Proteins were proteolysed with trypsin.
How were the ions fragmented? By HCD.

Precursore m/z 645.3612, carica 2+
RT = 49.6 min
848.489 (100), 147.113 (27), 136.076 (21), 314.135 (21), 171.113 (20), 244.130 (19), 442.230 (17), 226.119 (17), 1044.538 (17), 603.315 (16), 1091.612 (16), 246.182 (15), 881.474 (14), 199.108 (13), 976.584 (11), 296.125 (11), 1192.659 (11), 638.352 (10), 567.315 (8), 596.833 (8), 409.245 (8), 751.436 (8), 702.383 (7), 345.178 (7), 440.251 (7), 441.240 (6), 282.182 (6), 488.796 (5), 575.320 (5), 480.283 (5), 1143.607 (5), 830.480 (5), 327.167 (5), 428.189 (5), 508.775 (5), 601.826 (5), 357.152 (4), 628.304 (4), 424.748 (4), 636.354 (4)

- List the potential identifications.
  PTDKPLASAYVK
Certainty: 99%

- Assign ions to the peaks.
  y1+ at 147.113, y2+ at 246.182, y3+ at 409.245, y4+ at 480.283, y5+ at 567.315, y6+ at 638.352, y7+ at 751.436, y8+ at 848.489, y8++ at 424.748, y9+ at 976.584, y9++ at 488.796, y10+ at 1091.612, y11+ at 1192.659, y11++ at 596.833, b2+ at 199.108, b3+ at 314.135, b4+ at 442.230, b9+ at 881.474, b9++ at 441.240, b10+ at 1044.538, b11+ at 1143.607, y8-H2O+ at 830.480, b3-H2O+ at 296.125, a2+ at 171.113, parent-H2O++ at 636.354, int(DK) at 244.130, int(PLA) at 282.182, int(TDK-H2O) at 327.167, int(TDK) at 345.178, int(PLASA) at 440.251, int(PLASAY) at 603.315, imm(Y) at 136.076

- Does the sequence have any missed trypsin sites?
  None were missed.

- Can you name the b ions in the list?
  b2, b3, b4, b9, b10 and b11.

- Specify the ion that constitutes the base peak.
  The signal at m/z 848.489 is annotated y8+: the last 8 residues (PLASAYVK), charge 1+.